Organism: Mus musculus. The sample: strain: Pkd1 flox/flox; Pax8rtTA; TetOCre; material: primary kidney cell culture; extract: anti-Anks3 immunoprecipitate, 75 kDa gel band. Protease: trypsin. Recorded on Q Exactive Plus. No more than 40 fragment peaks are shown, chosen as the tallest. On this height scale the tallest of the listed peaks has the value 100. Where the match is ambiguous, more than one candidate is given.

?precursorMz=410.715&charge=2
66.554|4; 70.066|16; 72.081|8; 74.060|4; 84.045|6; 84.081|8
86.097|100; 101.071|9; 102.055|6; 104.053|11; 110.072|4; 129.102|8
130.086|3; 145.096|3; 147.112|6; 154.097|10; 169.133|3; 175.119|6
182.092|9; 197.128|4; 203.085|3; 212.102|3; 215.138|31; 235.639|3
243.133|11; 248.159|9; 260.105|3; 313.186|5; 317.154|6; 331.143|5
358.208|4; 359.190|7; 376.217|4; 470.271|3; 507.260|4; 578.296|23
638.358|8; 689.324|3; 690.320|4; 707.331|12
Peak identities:
| m/z | ion |
|---|---|
| 74.060 | imm. T |
| 84.045 | imm. E-H2O |
| 84.081 | imm. K-NH3 |
| 86.097 | imm. L/I |
| 101.071 | imm. Q |
| 102.055 | imm. E |
| 104.053 | imm. M |
| 129.102 | y(1)-H2O |
| 130.086 | y(1)-NH3 |
| 147.112 | y(1) |
| 203.085 | int(AM) |
| 215.138 | a(2) |
| 243.133 | b(2) |
| 248.159 | y(2) |
| 260.105 | int(MQ) |
| 331.143 | int(AMQ) |
| 358.208 | y(3)-H2O |
| 359.190 | y(3)-NH3 |
| 376.217 | y(3) |
| 507.260 | y(4) |
| 578.296 | y(5) |
| 689.324 | y(6)-H2O |
| 707.331 | y(6) |
Peptide call: LEAMQTK (confidence 0.99)
Mods: none; Chemical formula: C34H61N9O12S; Explained intensity: 74%; Cleavages seen: 6 of 6; Species: Mus musculus; Measured neutral mass: 819.415 Da